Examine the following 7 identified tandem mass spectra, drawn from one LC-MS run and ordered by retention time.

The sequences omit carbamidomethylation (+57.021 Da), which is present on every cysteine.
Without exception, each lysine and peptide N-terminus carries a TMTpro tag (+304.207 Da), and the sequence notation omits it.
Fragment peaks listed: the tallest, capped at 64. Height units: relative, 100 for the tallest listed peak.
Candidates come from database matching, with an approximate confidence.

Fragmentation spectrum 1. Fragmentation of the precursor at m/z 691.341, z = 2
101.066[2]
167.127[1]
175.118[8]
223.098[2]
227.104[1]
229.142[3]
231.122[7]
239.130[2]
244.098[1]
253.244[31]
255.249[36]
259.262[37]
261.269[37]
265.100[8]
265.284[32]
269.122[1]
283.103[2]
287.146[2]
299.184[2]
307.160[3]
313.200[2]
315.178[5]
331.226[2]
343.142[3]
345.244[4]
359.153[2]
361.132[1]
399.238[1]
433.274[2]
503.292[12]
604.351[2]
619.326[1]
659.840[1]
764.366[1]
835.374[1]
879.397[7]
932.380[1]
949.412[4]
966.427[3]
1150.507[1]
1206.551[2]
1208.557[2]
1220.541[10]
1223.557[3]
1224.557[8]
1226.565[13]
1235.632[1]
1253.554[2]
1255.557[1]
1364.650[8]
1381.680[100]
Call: QNGCDSLQR
How sure: 90%
Elemental formula: C48[13C]7H93N17[15N]2O20S
Theoretical neutral mass: 1380.6741 Da
Intensity explained: 33%
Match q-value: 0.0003
Protein: Cytokine receptor-like factor 3 (Crlf3, A0A9J7JYK9)
Position in protein: 340-348
Marked peaks: 175.118 = y1 | 503.292 = y4 | 835.374 = y7 | 949.412 = y8 | 433.274 = b1 | 764.366 = b4 | 879.397 = b5 | 966.427 = b6 | 399.238 = y3-NH3 | 932.380 = y8-NH3 | 1381.680 = precursor

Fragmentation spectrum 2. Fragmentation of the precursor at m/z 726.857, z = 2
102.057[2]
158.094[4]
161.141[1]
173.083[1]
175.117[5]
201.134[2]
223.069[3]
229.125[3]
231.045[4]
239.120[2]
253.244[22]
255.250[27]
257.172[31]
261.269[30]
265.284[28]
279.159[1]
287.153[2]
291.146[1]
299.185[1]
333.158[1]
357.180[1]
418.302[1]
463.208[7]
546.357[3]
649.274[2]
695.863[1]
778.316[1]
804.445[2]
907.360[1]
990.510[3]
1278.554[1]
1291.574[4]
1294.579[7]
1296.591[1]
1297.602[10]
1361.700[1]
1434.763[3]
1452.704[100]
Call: LQEEADQCR
How sure: 90%
Elemental formula: C52[13C]7H98N16[15N]2O22S
Theoretical neutral mass: 1451.6999 Da
Intensity explained: 41%
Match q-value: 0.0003
Marked peaks: 175.117 = y1 | 463.208 = y3 | 649.274 = y5 | 778.316 = y6 | 907.360 = y7 | 418.302 = b1 | 546.357 = b2 | 804.445 = b4 | 990.510 = b6 | 158.094 = y1-NH3 | 1452.704 = precursor

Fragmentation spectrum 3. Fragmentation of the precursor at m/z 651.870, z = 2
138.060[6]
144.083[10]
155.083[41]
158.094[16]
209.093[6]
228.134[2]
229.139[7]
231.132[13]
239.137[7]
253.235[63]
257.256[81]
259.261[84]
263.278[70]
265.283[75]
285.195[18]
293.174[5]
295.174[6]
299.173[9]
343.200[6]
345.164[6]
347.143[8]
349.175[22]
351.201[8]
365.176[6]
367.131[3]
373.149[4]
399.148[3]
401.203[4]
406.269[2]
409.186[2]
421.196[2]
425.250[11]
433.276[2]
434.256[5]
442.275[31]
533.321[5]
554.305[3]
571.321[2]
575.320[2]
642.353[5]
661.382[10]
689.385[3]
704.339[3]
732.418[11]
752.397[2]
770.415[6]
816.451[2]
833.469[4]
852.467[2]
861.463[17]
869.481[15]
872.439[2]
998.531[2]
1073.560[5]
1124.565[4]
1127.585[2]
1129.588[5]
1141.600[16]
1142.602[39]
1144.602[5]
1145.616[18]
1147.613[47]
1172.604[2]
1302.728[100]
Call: EVQAEPGLR
How sure: 90%
Elemental formula: C50[13C]7H96N14[15N]2O18
Theoretical neutral mass: 1301.7264 Da
Intensity explained: 25%
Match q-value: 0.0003
Marked peaks: 442.275 = y4 | 571.321 = y5 | 642.353 = y6 | 770.415 = y7 | 869.481 = y8 | 434.256 = b1 | 533.321 = b2 | 661.382 = b3 | 732.418 = b4 | 861.463 = b5 | 158.094 = y1-NH3 | 425.250 = y4-NH3 | 752.397 = y7-H2O | 852.467 = y8-NH3 | 833.469 = a5 | 1302.728 = precursor

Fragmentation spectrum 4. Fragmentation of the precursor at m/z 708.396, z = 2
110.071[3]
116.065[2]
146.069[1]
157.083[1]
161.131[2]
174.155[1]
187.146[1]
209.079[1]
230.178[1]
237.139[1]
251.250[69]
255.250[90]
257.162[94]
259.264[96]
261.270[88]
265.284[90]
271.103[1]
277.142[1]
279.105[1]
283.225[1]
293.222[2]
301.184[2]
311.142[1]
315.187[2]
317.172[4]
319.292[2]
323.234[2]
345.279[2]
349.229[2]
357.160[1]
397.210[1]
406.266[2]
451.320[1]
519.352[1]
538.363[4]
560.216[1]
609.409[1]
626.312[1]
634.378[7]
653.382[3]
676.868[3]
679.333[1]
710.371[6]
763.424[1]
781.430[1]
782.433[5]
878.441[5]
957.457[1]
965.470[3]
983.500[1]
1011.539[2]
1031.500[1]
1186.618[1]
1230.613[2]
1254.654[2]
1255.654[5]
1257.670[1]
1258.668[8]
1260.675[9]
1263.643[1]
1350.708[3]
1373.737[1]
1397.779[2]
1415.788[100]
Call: TIDEDSK
How sure: 90%
Elemental formula: C48[13C]14H104N10[15N]4O22
Theoretical neutral mass: 1414.7801 Da
Intensity explained: 4%
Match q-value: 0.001
Protein: DEP domain-containing protein 7 (Depdc7, A0A8C2QPH6)
Position in protein: 478-484
Marked peaks: 451.320 = y1 | 538.363 = y2 | 653.382 = y3 | 782.433 = y4 | 406.266 = b1 | 519.352 = b2 | 634.378 = b3 | 763.424 = b4 | 878.441 = b5 | 965.470 = b6

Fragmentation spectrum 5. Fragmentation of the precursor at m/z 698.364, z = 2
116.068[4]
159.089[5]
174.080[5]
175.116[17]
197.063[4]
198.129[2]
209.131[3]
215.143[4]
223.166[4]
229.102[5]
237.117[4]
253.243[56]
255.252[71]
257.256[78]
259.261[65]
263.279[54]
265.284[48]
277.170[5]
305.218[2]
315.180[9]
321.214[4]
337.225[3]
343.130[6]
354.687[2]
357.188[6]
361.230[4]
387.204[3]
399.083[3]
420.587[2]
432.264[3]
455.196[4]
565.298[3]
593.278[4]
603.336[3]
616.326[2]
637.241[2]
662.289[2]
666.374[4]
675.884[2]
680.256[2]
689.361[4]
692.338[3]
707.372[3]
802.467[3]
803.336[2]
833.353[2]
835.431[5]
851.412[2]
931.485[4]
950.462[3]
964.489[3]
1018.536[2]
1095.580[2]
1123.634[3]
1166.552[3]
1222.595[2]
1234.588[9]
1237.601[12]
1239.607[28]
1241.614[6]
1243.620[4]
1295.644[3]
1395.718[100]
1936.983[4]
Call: CEIQEAVSR
How sure: 90%
Elemental formula: C51[13C]7H99N15[15N]2O20S
Theoretical neutral mass: 1394.7149 Da
Intensity explained: 19%
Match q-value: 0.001
Marked peaks: 175.116 = y1 | 432.264 = y4 | 689.361 = y6 | 931.485 = y8 | 707.372 = b3 | 835.431 = b4 | 964.489 = b5 | 1395.718 = precursor

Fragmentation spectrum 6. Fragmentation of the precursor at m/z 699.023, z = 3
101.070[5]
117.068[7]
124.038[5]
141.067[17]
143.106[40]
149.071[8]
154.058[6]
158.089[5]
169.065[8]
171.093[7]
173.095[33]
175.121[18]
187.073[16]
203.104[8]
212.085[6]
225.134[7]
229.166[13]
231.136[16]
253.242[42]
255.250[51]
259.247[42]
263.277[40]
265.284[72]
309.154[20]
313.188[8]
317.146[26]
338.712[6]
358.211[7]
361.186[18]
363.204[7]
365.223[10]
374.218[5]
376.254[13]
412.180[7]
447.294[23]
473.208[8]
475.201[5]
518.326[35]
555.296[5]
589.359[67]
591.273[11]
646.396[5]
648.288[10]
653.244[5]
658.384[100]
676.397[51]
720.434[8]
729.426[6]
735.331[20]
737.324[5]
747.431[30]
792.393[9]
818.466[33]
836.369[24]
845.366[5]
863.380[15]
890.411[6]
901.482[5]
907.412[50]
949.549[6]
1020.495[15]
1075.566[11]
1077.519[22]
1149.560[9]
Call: AAAASAAEAGIATSGTEGER
How sure: 99%
Elemental formula: C79[13C]7H144N24[15N]2O34
Theoretical neutral mass: 2094.0514 Da
Intensity explained: 51%
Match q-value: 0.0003
Marked peaks: 175.121 = y1 | 361.186 = y3 | 591.273 = y5 | 648.288 = y6 | 735.331 = y7 | 836.369 = y8 | 907.412 = y9 | 1020.495 = y10 | 1077.519 = y11 | 376.254 = b1 | 447.294 = b2 | 518.326 = b3 | 589.359 = b4 | 676.397 = b5 | 747.431 = b6 | 818.466 = b7 | 1075.566 = b10 | 473.208 = y4-NH3 | 658.384 = b5-H2O | 729.426 = b6-H2O | 187.073 = internal EG | 313.188 = internal AGIA | 317.146 = internal ATSG

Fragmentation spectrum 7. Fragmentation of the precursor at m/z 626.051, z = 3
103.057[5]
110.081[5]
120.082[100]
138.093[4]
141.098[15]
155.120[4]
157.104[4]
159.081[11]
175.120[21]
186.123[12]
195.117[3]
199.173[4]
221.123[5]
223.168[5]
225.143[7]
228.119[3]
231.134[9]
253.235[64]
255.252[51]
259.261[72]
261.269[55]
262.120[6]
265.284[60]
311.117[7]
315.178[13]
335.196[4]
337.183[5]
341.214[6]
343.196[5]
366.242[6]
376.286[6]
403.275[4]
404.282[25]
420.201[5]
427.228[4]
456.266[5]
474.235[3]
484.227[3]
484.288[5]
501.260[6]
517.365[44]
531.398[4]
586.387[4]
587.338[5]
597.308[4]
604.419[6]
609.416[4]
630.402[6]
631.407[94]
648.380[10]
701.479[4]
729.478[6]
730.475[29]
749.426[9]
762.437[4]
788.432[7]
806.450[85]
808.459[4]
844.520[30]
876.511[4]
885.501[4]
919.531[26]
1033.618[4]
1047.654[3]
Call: VLNVNLLGTFNVIR
How sure: 99%
Elemental formula: C80[13C]7H147N21[15N]2O22
Theoretical neutral mass: 1875.1267 Da
Intensity explained: 49%
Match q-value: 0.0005
Marked peaks: 175.120 = y1 | 648.380 = y5 | 749.426 = y6 | 806.450 = y7 | 919.531 = y8 | 404.282 = b1 | 517.365 = b2 | 631.407 = b3 | 730.475 = b4 | 844.520 = b5 | 484.288 = y4-NH3 | 788.432 = y7-H2O | 376.286 = a1 | 262.120 = internal FN | 341.214 = internal NLL | 120.082 = imm F

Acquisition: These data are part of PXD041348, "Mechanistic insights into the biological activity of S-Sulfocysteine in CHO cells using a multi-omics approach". The sample was prepared from Cricetulus griseus. Experimental condition: run type: fraction series; strain: CHO-K1 GS; material: cells; extract: tryptic peptides, high pH reversed-phase fraction; fraction: fraction 1. Protease: trypsin. Measured on timsTOF Pro.